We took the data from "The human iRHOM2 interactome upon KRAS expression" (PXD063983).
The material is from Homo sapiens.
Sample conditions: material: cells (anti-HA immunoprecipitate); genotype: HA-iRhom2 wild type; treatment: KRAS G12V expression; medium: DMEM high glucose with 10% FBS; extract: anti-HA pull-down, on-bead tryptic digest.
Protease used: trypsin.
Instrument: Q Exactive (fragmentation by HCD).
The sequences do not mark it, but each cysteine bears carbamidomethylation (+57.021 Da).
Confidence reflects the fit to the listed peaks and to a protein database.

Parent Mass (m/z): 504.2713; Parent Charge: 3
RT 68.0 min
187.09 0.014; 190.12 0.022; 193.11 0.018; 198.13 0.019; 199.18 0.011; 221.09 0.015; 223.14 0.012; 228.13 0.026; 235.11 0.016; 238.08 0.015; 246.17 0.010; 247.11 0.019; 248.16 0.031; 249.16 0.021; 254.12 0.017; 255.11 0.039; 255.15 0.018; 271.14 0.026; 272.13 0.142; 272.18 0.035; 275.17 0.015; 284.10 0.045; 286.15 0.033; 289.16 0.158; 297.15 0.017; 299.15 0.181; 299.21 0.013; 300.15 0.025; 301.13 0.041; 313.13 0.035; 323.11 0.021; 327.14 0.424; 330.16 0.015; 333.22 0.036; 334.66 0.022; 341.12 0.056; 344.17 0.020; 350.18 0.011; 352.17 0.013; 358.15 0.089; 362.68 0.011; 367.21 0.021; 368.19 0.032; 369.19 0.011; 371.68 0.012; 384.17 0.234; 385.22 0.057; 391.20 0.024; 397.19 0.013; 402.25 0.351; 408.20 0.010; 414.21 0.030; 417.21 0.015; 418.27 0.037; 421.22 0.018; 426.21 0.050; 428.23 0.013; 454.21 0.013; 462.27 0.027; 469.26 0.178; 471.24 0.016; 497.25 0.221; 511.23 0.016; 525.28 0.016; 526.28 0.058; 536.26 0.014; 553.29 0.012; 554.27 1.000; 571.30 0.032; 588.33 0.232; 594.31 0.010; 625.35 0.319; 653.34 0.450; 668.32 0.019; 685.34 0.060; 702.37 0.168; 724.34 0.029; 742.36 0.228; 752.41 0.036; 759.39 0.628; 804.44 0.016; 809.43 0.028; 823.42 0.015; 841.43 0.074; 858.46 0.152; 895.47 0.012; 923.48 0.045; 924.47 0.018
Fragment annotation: 554.27 [b5] | 759.39 [y6] | 653.34 [b6] | 327.14 [b2] | 402.25 [y3] | 625.35 [a6] | 384.17 [b3] | 588.33 [y4] | 742.36 [y6-17] | 497.25 [b4] | 299.15 [a2] | 469.26 [a4] | 702.37 [y5] | 289.16 [y2] | 858.46 [y7] | 272.13 [y2-17] | 358.15 [int. GNW] | 841.43 [y7-17] | 685.34 [y5-17] | 526.28 [a5] | 385.22 [y3-17] | 923.48 [b9] | 301.13 [int. NW] | 752.41 [b7] | 286.15 [y4-17^2] | 571.30 [y4-17] | 414.21 [int. NWL] | 809.43 [b8] | 228.13 [int. LN] | 271.14 [int. VGN] | 391.20 [int. YGLG] | 421.22 [y7-17^2] | 471.24 [int. GNWL] | 221.09 [int. YG] | 536.26 [b5-18] | 371.68 [y6-17^2] | 895.47 [a9]
Assignment: [Delta:H(2)C(2)]-HYGLGVVGNWLNR
Assignment confidence: 40%
Neutral mass: 1509.792 Da